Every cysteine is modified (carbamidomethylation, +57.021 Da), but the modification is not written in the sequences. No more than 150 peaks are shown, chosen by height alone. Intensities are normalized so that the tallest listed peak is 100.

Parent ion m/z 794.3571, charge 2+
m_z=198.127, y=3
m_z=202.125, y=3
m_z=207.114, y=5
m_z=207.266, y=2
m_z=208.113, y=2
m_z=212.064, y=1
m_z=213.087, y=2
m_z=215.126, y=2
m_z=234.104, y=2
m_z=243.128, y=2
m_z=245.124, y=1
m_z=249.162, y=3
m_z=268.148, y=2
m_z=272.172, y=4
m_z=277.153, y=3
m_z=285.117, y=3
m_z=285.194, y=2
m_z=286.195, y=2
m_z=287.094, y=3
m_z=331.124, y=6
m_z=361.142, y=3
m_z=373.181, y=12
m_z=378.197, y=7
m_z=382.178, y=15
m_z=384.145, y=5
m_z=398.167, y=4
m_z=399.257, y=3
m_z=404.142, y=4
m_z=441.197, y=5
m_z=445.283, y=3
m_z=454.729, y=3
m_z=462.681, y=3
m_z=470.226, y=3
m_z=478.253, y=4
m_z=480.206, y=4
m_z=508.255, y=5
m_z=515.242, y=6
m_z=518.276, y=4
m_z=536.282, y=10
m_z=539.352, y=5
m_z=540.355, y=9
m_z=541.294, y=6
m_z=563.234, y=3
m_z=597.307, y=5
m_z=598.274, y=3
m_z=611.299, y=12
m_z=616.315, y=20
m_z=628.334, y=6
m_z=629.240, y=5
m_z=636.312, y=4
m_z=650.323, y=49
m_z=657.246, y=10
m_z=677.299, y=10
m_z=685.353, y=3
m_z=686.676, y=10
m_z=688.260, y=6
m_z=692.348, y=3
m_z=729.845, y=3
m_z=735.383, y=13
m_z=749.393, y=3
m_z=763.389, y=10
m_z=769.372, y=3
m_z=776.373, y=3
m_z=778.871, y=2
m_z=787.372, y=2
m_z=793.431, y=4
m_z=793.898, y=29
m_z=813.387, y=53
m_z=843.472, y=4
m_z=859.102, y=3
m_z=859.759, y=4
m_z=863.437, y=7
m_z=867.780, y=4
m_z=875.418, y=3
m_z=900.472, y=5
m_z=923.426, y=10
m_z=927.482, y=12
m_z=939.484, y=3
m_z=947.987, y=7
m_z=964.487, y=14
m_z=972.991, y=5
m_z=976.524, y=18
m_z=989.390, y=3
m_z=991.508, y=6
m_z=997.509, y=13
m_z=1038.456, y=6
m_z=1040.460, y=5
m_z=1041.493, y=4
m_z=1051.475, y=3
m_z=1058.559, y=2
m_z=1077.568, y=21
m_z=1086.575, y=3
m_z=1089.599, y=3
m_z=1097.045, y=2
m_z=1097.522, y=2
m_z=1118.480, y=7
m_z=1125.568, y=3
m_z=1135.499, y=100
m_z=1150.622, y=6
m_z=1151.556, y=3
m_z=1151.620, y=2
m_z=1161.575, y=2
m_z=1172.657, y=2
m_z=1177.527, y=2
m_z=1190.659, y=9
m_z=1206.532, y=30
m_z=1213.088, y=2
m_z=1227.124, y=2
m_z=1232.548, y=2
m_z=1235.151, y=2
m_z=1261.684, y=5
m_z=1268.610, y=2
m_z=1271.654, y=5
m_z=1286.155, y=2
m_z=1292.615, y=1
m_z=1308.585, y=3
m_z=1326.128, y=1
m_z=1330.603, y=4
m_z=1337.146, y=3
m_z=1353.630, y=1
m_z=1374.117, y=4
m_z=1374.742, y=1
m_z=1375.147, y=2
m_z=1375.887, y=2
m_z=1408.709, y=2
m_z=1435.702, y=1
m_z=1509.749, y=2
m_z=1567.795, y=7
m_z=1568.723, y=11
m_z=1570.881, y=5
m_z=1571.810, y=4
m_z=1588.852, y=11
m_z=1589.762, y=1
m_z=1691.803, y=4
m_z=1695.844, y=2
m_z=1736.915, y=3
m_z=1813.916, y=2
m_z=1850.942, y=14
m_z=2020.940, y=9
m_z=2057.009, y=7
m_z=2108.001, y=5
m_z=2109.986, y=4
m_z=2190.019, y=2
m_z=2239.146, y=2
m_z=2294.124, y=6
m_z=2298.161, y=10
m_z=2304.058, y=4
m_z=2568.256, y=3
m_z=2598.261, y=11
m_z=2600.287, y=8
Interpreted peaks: 616.315 y5; 763.389 y6 +F; 923.426 y7 +C; 1038.456 y8 +D; 1135.499 y9 +P; 1206.532 y10 +A; 1353.630 y11 +F; 677.299 y11^2; 382.178 b3 +SFF; 1118.480 y9-NH3; 207.114 a2; 657.246 int PDCFH
Possible identities:
#1 SFFAPDCFHFNAK | almost certain, 99%
Modifications: only the fixed ones | Elemental formula: C75H98N18O19S | Mass error: +1.3 ppm | Source protein: Phospholipase B1, membrane-associated (Plb1, Q3TTY0) | Location: 651-663 | Organism: Mus musculus | Measured neutral mass: 1586.700 Da | Residues whose order the peaks leave open: S1-F2, H9-K13

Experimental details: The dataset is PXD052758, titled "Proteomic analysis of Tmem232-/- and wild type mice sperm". Source species: Mus musculus. Recorded for this sample: material: sperm from caudal epididymis; time: 8 weeks old; multiplexed genotypes: Tmem232 knockout and wild type. For digestion, trypsin was used. Measured on timsTOF Pro. Where isotope peaks gave a fragment's charge, it was converted to its singly charged m/z.